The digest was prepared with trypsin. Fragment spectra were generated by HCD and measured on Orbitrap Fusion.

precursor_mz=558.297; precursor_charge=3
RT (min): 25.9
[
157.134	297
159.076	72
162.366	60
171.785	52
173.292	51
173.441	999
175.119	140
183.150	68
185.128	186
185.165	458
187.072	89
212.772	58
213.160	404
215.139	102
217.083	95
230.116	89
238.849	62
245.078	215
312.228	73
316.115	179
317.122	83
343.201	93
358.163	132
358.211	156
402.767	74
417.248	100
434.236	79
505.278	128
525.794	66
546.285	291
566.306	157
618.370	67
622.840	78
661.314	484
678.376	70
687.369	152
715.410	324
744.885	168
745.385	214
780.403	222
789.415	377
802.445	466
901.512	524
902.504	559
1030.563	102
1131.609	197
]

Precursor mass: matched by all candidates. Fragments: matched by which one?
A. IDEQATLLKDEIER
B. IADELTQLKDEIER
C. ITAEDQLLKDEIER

Candidate B.

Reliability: 0.99
Marked peaks: a2 = 157.13, y1 = 175.12, b2 = 185.13, ADE internal = 316.12, LTQ internal = 343.20, DEL internal = 358.16, y3 = 417.25, y4 = 546.29, y9++ = 566.31, y10++ = 622.84, y5 = 661.31, y11++ = 687.37, y12++ = 744.89, y12++ iso1 = 745.39, y13++ = 780.40, y6 = 789.42, y7 = 902.50, y8 = 1030.56, y9 = 1131.61
Another precursor seems to contribute: VIVSPIAGTTR, 2+, precursor 557.34. Ions: b2 = 213.16, b3 = 312.23, y4 = 434.24, y5 = 505.28, y7 = 715.41, y8 = 802.45, y9 = 901.51